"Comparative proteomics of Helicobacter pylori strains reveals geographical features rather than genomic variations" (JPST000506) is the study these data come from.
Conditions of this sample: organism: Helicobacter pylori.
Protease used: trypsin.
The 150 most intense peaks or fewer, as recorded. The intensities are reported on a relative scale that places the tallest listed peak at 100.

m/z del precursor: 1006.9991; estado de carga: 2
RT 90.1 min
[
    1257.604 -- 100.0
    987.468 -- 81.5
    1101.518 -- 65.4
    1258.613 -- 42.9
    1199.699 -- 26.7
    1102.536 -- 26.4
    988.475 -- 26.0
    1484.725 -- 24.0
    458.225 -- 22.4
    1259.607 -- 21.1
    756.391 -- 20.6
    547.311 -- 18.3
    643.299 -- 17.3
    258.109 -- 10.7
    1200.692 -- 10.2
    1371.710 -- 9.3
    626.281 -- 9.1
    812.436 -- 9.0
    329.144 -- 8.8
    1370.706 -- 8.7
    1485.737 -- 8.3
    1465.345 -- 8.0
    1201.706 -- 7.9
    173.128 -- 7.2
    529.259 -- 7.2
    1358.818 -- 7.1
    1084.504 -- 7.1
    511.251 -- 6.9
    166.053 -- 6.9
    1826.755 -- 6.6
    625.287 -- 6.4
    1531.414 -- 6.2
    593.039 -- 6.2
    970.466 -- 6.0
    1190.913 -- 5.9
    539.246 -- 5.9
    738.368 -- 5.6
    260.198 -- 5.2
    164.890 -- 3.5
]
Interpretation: SIQEANIGVNPNNDGETIK
Match confidence: 90%
Mods: none; Molecular formula: C83H137N25O33; Calculated monoisotopic mass: 2011.9811 Da; Mass error: +1.3 ppm; Bond coverage: 8 of 18; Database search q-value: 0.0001; Organism: Helicobacter pylori; Residues whose order the peaks leave open: S1-E4, G8-V9, P11-D14, G15-T17, I18-K19
Fragment assignments: 173.128 (a2), 258.109 (internal-QE), 260.198 (y2), 329.144 (internal-QEA), 458.225 (b4), 511.251 (b5-18), 529.259 (b5), 547.311 (y5), 625.287 (b6-18), 626.281 (b6-17), 643.299 (b6), 738.368 (b7-18), 756.391 (b7), 970.466 (y9-17), 987.468 (y9), 988.475 (y9 M+1), 1084.504 (y10-17), 1101.518 (y10), 1257.604 (y12), 1258.613 (y12 M+1), 1259.607 (y12 M+2), 1370.706 (y13), 1371.710 (y13 M+1), 1484.725 (y14), 1485.737 (y14 M+1)